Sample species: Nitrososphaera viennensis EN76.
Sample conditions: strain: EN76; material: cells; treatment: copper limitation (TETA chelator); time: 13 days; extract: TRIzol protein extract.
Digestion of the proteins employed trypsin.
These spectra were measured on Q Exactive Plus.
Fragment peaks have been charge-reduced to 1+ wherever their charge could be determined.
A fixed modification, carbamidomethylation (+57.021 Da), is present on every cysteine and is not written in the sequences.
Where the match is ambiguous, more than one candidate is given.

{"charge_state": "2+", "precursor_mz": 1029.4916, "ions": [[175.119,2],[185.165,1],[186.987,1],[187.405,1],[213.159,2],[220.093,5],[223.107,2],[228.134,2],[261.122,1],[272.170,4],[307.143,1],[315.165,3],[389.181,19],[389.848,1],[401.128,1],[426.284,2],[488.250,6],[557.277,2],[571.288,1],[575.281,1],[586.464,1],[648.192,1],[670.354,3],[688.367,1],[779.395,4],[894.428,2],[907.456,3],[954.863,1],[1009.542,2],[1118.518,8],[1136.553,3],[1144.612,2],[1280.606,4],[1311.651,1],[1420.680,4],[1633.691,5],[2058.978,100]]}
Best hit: VLGRPAEYYDDFYFFR
Match confidence: good, 90%
Modified residues: none; Molecular formula: C100H132N22O26; Calculated mass: 2056.9683 Da; Mass error: +0.2 ppm; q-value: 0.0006; Protein match: Peptidase M3A/M3B catalytic domain-containing protein (NVIE_007480, A0A060HN31); Precursor neutral mass: 2056.969 Da; Stretches of unproven order: V1-L2, G3-R4, P5-D10, F12-F15
Annotation: y5+ (779.395), y1+ (175.119), b2+ (213.159), b4+ (426.284), y6+ (894.428), a2+ (185.165)